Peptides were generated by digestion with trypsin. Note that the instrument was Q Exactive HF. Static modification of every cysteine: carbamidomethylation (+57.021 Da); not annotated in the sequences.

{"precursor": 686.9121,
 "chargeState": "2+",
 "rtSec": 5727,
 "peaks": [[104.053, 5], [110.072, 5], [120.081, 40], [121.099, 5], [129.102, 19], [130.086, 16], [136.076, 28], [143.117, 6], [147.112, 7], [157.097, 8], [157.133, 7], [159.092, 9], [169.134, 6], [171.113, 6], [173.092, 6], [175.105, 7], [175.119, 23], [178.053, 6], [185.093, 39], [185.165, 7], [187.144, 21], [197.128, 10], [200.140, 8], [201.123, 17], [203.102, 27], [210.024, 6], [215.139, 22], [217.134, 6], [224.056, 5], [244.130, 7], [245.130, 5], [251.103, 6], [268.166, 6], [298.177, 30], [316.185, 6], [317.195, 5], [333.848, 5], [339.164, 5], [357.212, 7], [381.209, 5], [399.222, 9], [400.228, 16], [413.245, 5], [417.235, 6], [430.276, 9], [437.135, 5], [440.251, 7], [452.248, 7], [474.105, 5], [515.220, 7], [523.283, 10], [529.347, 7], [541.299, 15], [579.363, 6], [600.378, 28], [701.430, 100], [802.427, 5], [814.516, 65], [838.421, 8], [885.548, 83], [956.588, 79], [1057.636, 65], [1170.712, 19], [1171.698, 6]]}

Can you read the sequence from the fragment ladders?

A precursor at m/z 686.9121 with charge 2+ means a neutral mass of 1371.810 Da.

The y series goes from the C-terminus, and its starting value is water plus a proton (19.018):
y1 175.119: +156.101 = R
y3 317.195: +142.076 = tentatively A + A
y4 430.276: +113.081 = L/I
y5 529.347: +99.071 = V
y6 600.378: +71.031 = A
y7 701.430: +101.052 = T
y8 814.516: +113.086 = L/I
y9 885.548: +71.032 = A
y10 956.588: +71.040 = A
y11 1057.636: +101.048 = T
y12 1170.712: +113.076 = L/I
Step from the last y ion to MH+: 202.10 = tentatively T + T

From a start of one proton (1.007), the b ions read from the N-terminal end:
b2 203.102: +202.095 = a gap (could be A + M, or T + T, in either order)
b3 316.185: +113.083 = L/I
b4 417.235: +101.050 = T

That gives {202.095}LTAALTAVL{142.076}R; these steps do not settle the rest. Any L could be I.

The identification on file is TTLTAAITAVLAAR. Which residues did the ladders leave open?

202.095 = TT (calculated 202.095)
142.076 = AA (calculated 142.074)
The whole peptide comes to 1371.809 Da, against 1371.810 measured.

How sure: 0.99
Peak labels:
y7 701.430
y9 885.548
y10 956.588
y8 814.516
y11 1057.636
b2-18 185.093
b3-18 298.177
y6 600.378
b2 203.102
y1 175.119
int(TL) 215.139
int(TL-28) 187.144
y12 1170.712
b6-18 541.299
int(TL-18) 197.128
y4 430.276
b4-18 399.222
y5 529.347
a2 175.105
int(LTAA) 357.212
int(TAA) 244.130
int(AV-28) 143.117
int(TA) 173.092
b4 417.235
int(AV) 171.113
b3 316.185
y3 317.195
y4-17 413.245